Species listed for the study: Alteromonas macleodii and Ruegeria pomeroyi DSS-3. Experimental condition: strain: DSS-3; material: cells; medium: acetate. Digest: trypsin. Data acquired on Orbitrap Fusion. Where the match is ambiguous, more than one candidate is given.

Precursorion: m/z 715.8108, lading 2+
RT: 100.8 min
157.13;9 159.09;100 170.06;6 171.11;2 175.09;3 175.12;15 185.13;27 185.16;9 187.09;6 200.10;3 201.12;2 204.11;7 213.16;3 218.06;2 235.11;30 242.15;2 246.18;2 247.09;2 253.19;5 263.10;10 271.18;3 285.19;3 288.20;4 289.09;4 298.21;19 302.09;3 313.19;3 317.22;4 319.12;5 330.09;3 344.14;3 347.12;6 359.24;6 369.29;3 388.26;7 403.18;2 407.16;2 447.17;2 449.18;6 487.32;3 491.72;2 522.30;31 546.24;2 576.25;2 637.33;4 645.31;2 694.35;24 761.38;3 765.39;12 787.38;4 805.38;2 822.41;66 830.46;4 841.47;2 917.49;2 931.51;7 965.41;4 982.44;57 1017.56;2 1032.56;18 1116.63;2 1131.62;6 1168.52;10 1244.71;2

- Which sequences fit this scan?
  DFWC(+57.02)GAGDYAIR
Match probability: 0.99

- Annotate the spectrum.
  159.09 is imm. W, 175.12 is y1, 218.06 is C(+57.02)G internal, 235.11 is a2, 263.10 is b2, 271.18 is y2-NH3, 288.20 is y2, 289.09 is C(+57.02)GA internal, 319.12 is WC(+57.02)-CO internal, 347.12 is WC(+57.02) internal, 359.24 is y3, 407.16 is AGDY internal, 449.18 is b3, 491.72 is y9²⁺, 522.30 is y4, 576.25 is y10-NH3²⁺, 637.33 is y5, 694.35 is y6, 765.39 is y7, 805.38 is y8-NH3, 822.41 is y8, 965.41 is y9-NH3, 982.44 is y9, 1168.52 is y10
Further peaks fit a co-eluting peptide: LALVTTDEVVAAVK, 2+, precursor 714.92. Ions: 185.13 is b2, 246.18 is y2, 298.21 is b3, 317.22 is y3, 388.26 is y4, 487.32 is y5, 830.46 is y8, 931.51 is y9, 1032.56 is y10, 1131.62 is y11, 1244.71 is y12